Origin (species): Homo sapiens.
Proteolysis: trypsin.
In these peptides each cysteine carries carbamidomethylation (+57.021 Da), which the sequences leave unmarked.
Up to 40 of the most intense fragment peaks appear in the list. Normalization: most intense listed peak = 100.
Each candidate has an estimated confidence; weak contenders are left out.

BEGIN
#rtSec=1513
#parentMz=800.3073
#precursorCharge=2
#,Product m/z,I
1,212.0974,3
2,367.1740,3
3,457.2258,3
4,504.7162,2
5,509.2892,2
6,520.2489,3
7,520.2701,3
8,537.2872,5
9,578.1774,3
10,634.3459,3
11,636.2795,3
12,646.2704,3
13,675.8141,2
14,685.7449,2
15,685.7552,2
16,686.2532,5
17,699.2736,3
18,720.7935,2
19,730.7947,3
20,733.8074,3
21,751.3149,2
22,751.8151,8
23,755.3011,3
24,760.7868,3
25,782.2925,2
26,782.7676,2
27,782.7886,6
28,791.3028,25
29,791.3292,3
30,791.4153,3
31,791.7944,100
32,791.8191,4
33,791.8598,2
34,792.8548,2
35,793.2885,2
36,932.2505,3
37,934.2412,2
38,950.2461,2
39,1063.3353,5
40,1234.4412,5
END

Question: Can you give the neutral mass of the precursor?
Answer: Evaluating 2 × (m/z − 1.00728) gives 1598.600 Da.

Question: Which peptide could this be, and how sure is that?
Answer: QTHGILEY(+79.97)Y(+79.97)CR
Certainty: 0.99

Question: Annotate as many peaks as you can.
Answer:
  578.1774 y3
  950.2461 y5
  1063.3353 y6
  685.7552 y9++
  367.1740 b3
  537.2872 b5
  932.2505 y5-H2O
  520.2489 b5-NH3
  751.3149 parent-H3PO4++
  791.3028 parent-H2O++
  791.7944 parent-NH3++

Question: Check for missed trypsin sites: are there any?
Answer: There are none.

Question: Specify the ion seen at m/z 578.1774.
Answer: m/z 578.1774 = y3; the last 3 residues (YCR), charge 1+.

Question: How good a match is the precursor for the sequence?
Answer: The mass error is +0.7 ppm, as the calculated m/z is 800.3068.